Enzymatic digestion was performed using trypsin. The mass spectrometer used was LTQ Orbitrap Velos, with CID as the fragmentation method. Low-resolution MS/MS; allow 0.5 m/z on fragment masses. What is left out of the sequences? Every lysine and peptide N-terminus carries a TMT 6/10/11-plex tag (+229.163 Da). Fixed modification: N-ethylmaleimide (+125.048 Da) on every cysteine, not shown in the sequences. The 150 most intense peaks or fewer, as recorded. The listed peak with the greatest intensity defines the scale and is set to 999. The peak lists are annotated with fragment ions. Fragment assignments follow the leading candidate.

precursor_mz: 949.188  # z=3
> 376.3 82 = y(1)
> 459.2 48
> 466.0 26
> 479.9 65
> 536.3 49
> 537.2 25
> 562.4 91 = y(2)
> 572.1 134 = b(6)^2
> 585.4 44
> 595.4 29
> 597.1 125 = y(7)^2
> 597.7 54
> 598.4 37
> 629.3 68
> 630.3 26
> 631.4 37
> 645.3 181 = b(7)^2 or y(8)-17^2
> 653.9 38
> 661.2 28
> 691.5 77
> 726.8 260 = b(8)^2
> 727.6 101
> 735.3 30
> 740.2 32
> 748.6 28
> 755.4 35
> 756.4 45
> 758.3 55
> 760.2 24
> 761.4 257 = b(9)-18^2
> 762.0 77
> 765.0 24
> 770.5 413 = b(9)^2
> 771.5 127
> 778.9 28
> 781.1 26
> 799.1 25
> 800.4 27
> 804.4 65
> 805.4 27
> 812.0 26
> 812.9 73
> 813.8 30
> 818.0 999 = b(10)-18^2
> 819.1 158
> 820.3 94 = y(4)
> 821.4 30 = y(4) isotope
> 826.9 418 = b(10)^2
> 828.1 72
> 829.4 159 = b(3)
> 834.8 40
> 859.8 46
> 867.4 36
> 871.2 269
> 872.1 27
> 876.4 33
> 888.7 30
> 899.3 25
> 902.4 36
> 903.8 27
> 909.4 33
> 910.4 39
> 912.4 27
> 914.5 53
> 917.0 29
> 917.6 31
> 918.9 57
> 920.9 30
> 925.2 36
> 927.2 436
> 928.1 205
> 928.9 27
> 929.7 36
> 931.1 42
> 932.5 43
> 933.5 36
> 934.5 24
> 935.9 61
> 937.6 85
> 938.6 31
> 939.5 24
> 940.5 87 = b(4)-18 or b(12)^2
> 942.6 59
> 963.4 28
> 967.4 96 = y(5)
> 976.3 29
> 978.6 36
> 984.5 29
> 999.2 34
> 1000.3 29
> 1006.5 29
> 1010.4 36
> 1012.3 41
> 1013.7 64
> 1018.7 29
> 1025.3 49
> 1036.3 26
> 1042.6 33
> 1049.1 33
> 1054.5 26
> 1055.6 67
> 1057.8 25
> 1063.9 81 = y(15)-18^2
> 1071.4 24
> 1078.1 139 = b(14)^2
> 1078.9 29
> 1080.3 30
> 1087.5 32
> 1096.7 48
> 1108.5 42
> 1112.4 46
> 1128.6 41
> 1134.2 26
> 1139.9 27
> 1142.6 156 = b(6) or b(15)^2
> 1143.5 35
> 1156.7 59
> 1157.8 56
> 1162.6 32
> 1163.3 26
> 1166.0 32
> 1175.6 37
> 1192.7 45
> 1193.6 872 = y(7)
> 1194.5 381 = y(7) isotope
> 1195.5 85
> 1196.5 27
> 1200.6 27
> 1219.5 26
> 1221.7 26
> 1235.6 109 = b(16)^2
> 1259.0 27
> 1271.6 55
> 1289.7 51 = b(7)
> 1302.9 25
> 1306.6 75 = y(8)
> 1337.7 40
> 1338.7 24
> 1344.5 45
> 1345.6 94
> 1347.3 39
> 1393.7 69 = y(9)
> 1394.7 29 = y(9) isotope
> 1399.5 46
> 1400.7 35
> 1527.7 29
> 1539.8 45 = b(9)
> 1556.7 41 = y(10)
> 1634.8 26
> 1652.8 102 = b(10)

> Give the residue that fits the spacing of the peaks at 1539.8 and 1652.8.
Between the peaks lies a gap of 113.0, matching leucine or isoleucine (L/I), for which the residue mass is 113.1.

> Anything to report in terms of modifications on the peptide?
No modifications to list.

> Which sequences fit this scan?
NKQEIAFYSLPEFEEWK
P(correct): 0.99

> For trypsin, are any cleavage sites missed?
Yes, 1: after K2.

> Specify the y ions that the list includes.
y1, y2, y4, y5, y7, y8, y9 and y10.

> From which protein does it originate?
DNA topoisomerase 2-alpha (Top2a, Q01320), residues 582 to 598.